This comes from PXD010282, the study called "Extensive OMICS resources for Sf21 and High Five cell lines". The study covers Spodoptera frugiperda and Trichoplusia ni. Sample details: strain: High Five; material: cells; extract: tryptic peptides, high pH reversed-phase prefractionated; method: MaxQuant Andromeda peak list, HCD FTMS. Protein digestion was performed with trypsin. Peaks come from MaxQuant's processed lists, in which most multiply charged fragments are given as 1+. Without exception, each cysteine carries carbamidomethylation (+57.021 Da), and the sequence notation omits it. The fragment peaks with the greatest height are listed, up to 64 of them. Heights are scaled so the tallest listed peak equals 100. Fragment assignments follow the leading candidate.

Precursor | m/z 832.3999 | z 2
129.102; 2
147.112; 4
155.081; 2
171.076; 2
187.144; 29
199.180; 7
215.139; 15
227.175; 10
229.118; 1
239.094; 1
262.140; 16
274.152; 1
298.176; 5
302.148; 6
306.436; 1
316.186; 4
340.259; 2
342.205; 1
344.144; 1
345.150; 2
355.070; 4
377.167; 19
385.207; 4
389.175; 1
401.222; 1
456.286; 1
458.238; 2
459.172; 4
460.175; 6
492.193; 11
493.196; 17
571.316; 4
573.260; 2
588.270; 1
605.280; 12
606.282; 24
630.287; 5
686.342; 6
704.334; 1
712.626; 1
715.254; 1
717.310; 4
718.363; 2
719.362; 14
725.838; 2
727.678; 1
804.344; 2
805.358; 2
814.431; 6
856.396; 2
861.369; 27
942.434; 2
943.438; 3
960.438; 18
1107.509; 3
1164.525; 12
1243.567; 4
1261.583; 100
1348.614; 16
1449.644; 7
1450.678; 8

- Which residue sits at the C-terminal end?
  K, that is, lysine.

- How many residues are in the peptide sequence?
  Its length is 17 residues.

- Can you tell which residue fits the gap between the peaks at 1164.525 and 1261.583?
  Observed difference: 97.058. Matching residue: proline (P). Residue mass: 97.053.

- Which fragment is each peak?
  m/z 147.11: y1
m/z 262.14: y2
m/z 630.29: y6
m/z 717.31: y7
m/z 804.34: y8
m/z 861.37: y9
m/z 960.44: y10
m/z 1107.51: y11
m/z 1164.53: y12
m/z 1261.58: y13
m/z 1348.61: y14
m/z 1449.64: y15
m/z 215.14: b2
m/z 316.19: b3
m/z 129.10: y1-H2O
m/z 942.43: y10-H2O
m/z 1243.57: y13-H2O
m/z 298.18: b3-H2O
m/z 385.21: b4-H2O
m/z 686.34: b7-H2O
m/z 187.14: a2
m/z 155.08: int PG
m/z 302.15: int PGF
m/z 458.24: int PGFVG

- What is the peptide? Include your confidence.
  TITSPGFVGSSHSSGDK
P(correct): 0.99